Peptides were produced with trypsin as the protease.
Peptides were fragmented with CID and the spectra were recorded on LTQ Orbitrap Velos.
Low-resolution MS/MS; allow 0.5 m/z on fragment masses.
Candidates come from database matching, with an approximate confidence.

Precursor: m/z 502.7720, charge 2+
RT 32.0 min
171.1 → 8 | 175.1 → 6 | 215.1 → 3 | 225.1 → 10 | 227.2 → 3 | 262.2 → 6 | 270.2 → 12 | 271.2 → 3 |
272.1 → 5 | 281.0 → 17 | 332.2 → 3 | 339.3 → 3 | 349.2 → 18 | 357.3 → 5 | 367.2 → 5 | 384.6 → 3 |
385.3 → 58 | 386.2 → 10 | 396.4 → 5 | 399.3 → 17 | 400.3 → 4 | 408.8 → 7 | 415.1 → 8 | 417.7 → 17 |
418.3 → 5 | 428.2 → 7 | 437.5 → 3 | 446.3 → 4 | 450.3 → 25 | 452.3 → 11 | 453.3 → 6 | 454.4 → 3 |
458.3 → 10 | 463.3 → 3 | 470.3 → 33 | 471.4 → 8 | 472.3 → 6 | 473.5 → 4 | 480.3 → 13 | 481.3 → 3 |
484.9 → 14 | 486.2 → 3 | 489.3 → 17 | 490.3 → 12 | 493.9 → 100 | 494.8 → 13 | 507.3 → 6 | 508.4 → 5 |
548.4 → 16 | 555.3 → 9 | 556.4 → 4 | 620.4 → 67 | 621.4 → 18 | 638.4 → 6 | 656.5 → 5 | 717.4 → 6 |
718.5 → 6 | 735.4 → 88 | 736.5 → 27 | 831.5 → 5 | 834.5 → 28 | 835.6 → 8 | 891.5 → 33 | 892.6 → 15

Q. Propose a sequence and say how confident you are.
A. IGVDLGTSSR, probability 99%

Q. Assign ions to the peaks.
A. 175.1 (y1) | 262.2 (y2) | 349.2 (y3) | 450.3 (y4) | 507.3 (y5) | 620.4 (y6) | 735.4 (y7) | 834.5 (y8) | 417.7 (y8++) | 891.5 (y9) | 446.3 (y9++) | 171.1 (b2) | 270.2 (b3) | 385.3 (b4) | 555.3 (b6) | 656.5 (b7) | 332.2 (y3-NH3) | 489.3 (y5-H2O) | 717.4 (y7-H2O) | 367.2 (b4-H2O) | 480.3 (b5-H2O) | 638.4 (b7-H2O) | 357.3 (a4) | 470.3 (a5) | 493.9 (prec-H2O++) | 386.2 (b4 13C) | 481.3 (b5-H2O 13C) | 556.4 (b6 13C) | 621.4 (y6 13C) | 736.5 (y7 13C) | 835.6 (y8 13C) | 892.6 (y9 13C)

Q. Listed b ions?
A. b2, b3, b4, b6 and b7.

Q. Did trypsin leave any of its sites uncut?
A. Count: 0.

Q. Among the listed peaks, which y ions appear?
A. y1, y2, y3, y4, y5, y6, y7, y8 and y9.

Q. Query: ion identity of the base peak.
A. Peak m/z 493.9 -> prec-H2O++: the whole peptide after loss of water.